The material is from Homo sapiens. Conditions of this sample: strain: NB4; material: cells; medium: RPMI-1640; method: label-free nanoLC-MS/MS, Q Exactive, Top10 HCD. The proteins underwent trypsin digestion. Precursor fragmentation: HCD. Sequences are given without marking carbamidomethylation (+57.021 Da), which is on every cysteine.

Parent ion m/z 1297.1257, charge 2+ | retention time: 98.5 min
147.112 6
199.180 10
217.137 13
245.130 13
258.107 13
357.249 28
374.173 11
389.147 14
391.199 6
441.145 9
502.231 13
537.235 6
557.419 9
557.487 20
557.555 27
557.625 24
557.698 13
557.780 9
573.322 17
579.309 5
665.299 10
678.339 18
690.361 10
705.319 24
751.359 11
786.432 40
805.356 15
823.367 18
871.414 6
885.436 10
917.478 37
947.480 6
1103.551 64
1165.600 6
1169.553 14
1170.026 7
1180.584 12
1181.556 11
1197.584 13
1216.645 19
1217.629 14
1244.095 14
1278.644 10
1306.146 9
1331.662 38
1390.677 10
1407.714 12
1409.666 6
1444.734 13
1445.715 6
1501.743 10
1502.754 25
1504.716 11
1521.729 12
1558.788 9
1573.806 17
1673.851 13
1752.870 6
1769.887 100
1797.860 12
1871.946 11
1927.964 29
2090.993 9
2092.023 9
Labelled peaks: y1 +K = 147.112, y3 +PL = 357.249, y5 +SE = 573.322, y8 +GGV = 786.432, y9 +M = 917.478, y10 +W = 1103.551, y11 +I = 1216.645, y12 +D = 1331.662, y13 +I = 1444.734, y14 +N = 1558.788, y16 +PN = 1769.887, y16^2 = 885.436, y18 +GT = 1927.964, y19 +Y = 2090.993, b2 +LM = 245.130, b3 +E = 374.173, b4 +Q = 502.231, b5 +Y = 665.299, b7 +GT = 823.367, y16-NH3 = 1752.870, b7-H2O = 805.356, a2 = 217.137, int. EQ = 258.107, int. MEQ = 389.147
Assignment: LMEQYGTPNNIDIWMGGVSEPLK at M+1
Estimated confidence: 90%
Bond coverage: 15 of 22 | Protein's organism: Homo sapiens | Neutral mass: 2592.237 Da (M+1 peak)